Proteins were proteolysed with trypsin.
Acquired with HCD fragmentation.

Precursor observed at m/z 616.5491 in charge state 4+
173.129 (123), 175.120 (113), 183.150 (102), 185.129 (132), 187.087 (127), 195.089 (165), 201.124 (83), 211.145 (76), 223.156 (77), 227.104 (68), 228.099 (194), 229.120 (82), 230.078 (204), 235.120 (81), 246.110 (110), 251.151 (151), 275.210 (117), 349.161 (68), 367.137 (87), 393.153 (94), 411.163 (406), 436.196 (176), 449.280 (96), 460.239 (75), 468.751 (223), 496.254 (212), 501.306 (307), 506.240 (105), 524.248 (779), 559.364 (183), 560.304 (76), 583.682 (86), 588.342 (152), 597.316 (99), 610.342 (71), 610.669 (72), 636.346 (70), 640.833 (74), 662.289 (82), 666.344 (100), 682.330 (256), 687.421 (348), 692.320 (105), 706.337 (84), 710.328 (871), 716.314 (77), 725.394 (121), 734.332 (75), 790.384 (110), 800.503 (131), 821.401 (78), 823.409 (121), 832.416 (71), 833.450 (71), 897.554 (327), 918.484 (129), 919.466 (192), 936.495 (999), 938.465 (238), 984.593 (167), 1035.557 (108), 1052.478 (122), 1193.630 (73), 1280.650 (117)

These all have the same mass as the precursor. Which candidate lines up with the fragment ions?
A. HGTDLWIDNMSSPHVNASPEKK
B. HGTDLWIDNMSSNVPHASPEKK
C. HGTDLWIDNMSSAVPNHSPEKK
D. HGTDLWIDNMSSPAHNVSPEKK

Option C: HGTDLWIDNMSSAVPNHSPEKK. The matched b and y ions number 14 for A, 14 for B, 18 for C and 14 for D.

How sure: almost certain, 99%
Peak annotations: y2 275.210, y4 501.306, y4 2+ 251.151, y5 588.342, y6 725.394, y8 936.495, y8 2+ 468.751, y9 1035.557, y11 1193.630, y11 2+ 597.316, y12 1280.650, y12 2+ 640.833, b2 195.089, b4 411.163, b5 524.248, b6 710.328, b7 823.409, b9 1052.478, y8-H2O 918.484, y8-NH3 919.466, y8-NH3 2+ 460.239, b4-H2O 393.153, b5-H2O 506.240, b6-H2O 692.320, a5 496.254, a6 682.330, internal-DL-CO 201.124, internal-PE 227.104, internal-SSA-H2O 228.099, internal-DL 229.120, internal-DN 230.078, internal-SSA 246.110, internal-PNH 349.161, internal-PNHS 436.196, internal-PNHSPE 662.289